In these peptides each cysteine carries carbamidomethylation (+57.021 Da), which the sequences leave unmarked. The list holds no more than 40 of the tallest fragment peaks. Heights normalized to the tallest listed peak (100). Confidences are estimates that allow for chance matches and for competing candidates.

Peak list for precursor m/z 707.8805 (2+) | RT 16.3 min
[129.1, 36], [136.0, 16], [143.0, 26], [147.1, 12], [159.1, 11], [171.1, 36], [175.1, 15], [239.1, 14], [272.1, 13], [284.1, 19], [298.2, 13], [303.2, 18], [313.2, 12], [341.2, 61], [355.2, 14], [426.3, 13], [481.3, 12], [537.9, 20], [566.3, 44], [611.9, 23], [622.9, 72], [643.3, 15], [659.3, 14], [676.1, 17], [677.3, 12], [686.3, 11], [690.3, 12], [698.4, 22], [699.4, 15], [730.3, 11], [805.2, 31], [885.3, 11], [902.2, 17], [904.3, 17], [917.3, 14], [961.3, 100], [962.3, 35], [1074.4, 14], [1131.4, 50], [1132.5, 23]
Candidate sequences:
1. AVIGIGVEEEDRK (0.99)
Monoisotopic mass: 1413.7464 Da; Precursor error: +0.1 ppm; Matched intensity: 73%; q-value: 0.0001
What each peak is:
129.1 → y1-H2O
143.0 → a2
147.1 → y1
171.1 → b2
284.1 → b3
303.2 → y2
313.2 → a4
341.2 → b4
426.3 → a5
481.3 → y8++
537.9 → y9++
566.3 → y10++
622.9 → y11++
659.3 → y5-NH3
676.1 → y5
805.2 → y6
904.3 → y7
961.3 → y8
962.3 → y8 M+1
1074.4 → y9
1131.4 → y10
1132.5 → y10 M+1

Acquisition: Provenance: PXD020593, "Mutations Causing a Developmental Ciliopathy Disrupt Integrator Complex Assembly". The study's record names Drosophila melanogaster and Homo sapiens. Sample conditions: strain: S2. Cleavage enzyme: trypsin. MS used: Orbitrap Fusion. Fragment masses are of low resolution, good to about 0.5 m/z.